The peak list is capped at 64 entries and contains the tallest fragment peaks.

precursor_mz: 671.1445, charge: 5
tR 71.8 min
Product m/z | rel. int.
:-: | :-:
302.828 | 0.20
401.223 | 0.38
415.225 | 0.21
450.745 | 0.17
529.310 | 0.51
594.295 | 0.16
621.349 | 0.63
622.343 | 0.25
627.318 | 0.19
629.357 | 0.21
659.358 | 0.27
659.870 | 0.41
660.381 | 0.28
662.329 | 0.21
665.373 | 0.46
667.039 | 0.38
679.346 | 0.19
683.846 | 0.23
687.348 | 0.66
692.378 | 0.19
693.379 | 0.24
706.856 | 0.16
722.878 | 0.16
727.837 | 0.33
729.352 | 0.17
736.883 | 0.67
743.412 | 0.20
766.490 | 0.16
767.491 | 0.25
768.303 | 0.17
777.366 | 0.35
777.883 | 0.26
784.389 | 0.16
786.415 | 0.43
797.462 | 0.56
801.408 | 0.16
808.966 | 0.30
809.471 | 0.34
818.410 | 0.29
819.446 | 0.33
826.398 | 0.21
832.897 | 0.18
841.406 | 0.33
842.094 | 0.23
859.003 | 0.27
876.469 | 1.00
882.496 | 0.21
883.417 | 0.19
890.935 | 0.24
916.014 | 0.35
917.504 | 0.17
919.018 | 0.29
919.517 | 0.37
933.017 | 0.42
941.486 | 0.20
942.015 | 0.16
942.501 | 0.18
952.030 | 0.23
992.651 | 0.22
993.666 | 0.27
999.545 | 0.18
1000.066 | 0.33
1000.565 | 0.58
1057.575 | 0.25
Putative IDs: no peptide assigned
Measured neutral mass: 3350.686 Da

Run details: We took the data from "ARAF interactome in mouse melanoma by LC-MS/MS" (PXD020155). The material is from Mus musculus. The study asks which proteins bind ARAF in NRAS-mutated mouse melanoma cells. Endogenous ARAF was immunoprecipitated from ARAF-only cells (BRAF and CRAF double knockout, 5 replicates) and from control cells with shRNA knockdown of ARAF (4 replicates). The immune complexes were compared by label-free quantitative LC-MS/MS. Sample details: strain: NRAS-mutated mouse melanoma cells; material: cultured melanoma cells; medium: HAM F-12 with 10% fetal bovine serum; extract: anti-ARAF immunoprecipitation, on-bead tryptic digest. Enzyme: trypsin. Note that the data were acquired on Q Exactive HF-X with HCD fragmentation.